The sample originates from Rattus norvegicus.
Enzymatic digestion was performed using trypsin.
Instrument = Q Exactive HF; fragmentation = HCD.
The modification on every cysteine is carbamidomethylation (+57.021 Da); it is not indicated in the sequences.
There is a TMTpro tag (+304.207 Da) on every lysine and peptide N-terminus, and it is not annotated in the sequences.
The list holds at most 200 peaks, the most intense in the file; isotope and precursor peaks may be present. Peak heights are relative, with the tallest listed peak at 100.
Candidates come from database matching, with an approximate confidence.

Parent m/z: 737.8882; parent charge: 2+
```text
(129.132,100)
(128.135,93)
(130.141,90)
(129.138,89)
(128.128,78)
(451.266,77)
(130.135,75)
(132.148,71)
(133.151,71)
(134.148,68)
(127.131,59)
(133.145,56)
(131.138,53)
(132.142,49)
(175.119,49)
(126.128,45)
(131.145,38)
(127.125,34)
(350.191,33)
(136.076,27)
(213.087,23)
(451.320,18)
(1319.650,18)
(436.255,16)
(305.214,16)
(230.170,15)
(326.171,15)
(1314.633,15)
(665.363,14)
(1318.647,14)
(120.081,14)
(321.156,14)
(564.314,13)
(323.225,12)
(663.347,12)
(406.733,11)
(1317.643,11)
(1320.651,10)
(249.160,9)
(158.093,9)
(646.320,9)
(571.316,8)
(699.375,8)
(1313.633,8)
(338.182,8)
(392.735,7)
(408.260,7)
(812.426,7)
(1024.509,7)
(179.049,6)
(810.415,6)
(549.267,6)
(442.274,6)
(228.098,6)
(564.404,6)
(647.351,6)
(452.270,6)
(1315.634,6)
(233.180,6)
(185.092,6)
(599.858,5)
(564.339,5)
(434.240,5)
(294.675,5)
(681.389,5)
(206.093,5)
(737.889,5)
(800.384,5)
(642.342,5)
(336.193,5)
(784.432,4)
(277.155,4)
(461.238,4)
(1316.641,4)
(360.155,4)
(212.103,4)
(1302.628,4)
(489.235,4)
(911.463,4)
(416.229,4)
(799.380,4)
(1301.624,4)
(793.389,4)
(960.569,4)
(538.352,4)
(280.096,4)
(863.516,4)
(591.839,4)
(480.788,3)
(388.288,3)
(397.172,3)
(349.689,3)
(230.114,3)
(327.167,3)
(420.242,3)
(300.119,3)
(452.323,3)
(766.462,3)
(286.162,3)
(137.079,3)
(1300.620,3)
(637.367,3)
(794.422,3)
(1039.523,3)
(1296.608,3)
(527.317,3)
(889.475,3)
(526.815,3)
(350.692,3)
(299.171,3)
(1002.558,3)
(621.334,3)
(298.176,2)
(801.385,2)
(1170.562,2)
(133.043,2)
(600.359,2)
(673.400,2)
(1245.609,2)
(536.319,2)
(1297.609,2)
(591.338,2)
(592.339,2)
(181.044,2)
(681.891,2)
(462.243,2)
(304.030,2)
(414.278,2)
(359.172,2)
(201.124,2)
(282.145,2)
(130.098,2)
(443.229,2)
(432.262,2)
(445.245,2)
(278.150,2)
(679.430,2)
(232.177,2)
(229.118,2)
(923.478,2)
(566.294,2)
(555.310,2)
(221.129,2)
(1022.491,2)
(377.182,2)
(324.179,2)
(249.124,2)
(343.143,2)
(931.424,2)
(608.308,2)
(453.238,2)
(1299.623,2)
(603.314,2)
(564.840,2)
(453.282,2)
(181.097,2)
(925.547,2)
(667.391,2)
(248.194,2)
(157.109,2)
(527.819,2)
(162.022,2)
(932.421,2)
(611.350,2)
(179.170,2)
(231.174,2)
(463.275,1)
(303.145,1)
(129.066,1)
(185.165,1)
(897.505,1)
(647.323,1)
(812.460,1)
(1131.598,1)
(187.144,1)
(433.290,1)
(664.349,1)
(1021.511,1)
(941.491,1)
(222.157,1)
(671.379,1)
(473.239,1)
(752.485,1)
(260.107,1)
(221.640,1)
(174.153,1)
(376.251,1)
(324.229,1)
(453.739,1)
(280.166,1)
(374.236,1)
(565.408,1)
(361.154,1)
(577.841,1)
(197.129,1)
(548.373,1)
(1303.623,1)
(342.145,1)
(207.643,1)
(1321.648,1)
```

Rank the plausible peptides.
1. MQTFPDLYR [99%]

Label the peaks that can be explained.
{"120.08": "Imm-F", "126.13": "reporter", "127.13": "reporter", "127.13": "reporter", "128.13": "reporter", "128.14": "reporter", "129.13": "reporter", "129.14": "reporter", "130.14": "reporter", "130.14": "reporter", "131.14": "reporter", "131.15": "reporter", "132.14": "reporter", "132.15": "reporter", "133.15": "reporter", "133.15": "reporter", "134.15": "reporter", "136.08": "Imm-Y", "137.08": "Imm-Y+i", "157.11": "y1-H2O", "158.09": "y1-NH3", "175.12": "y1", "185.09": "internal PD-CO", "201.12": "internal DL-CO", "212.10": "internal QT-H2O", "213.09": "internal PD", "221.13": "internal TF-CO", "229.12": "internal DL", "230.11": "internal QT", "249.12": "internal TF", "249.16": "internal LY-CO", "277.16": "internal LY", "305.21": "tag ion", "321.16": "y2-NH3", "326.17": "internal PDL", "338.18": "y2", "359.17": "internal QTF-H2O", "360.16": "internal FPD", "377.18": "internal QTF", "408.26": "a1", "434.24": "y3-NH3", "436.26": "b1", "451.27": "y3", "452.27": "y3+i", "473.24": "internal FPDL", "489.24": "internal PDLY", "536.32": "a2", "549.27": "y4-NH3", "564.31": "b2", "566.29": "y4", "637.37": "a3", "646.32": "y5-NH3", "647.32": "y5-NH3+i", "647.35": "b3-H2O", "663.35": "y5", "664.35": "y5+i", "665.36": "b3", "737.89": "p^2", "784.43": "a4", "793.39": "y6-NH3", "794.42": "b4-H2O", "810.42": "y6", "812.43": "b4", "911.46": "y7", "1021.51": "y8-H2O", "1022.49": "y8-NH3", "1024.51": "b6", "1039.52": "y8"}
Likely interfering peptide: HEQILVLDPPSDLK, charge 3, m/z 738.10; its peaks: y1 451.32, y2 564.40, b2 571.32, y3 679.43, b3 699.38, y4 766.46, b4 812.46, y5 863.52, b5 925.55, y6 960.57